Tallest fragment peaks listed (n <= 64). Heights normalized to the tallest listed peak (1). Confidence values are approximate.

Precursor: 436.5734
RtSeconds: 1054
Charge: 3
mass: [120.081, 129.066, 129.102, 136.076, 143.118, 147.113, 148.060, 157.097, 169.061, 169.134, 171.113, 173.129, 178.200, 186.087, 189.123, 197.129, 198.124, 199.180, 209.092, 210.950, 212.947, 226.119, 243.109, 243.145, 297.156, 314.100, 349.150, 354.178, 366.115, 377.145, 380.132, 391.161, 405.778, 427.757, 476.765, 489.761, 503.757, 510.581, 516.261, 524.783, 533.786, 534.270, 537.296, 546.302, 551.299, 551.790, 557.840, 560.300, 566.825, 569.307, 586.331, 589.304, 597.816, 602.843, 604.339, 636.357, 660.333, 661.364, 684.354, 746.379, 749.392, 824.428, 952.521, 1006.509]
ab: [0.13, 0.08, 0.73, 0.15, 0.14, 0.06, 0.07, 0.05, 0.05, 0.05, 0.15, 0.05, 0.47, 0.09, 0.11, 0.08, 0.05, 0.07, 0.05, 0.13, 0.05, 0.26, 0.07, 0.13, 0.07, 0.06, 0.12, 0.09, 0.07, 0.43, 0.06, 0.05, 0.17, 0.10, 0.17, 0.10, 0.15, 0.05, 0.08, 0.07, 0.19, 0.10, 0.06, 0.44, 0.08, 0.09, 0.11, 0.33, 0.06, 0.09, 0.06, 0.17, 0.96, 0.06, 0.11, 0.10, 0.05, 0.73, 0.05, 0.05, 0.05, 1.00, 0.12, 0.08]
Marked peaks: y2 189.123, y6 604.339, y7 661.364, y8 824.428, y9 952.521, y9 2+ 476.765, y10 2+ 533.786, y11 2+ 569.307, y12 2+ 597.816, b2 171.113, b10 2+ 524.783, b11 2+ 560.300, y5-H2O 2+ 243.145, y6-H2O 586.331, y12-NH3 2+ 589.304, b11-H2O 2+ 551.299, b11-NH3 2+ 551.790, a2 143.118, GA internal 129.066, AN internal 186.087, GAN internal 243.109, imm(Y) 136.076
Putative IDs:
- LGANKYGTRSALG (confident)
Mods: none; Formula: C56H94N18O18; Precursor mass error: -0.7 ppm; Matched intensity: 49%; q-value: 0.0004; Source protein: Uncharacterized protein (LOC112281367, A9SPX3); Location: 11-23; Observed mass: 1306.698 Da

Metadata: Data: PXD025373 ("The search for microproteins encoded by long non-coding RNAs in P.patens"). The sample was sourced from Physcomitrium patens. Conditions of this sample: material: gametophore; extract: endogenous peptides. Take into account that no protease digestion was applied to these peptides. The measurements used Q Exactive HF as the mass spectrometer and HCD for fragmentation.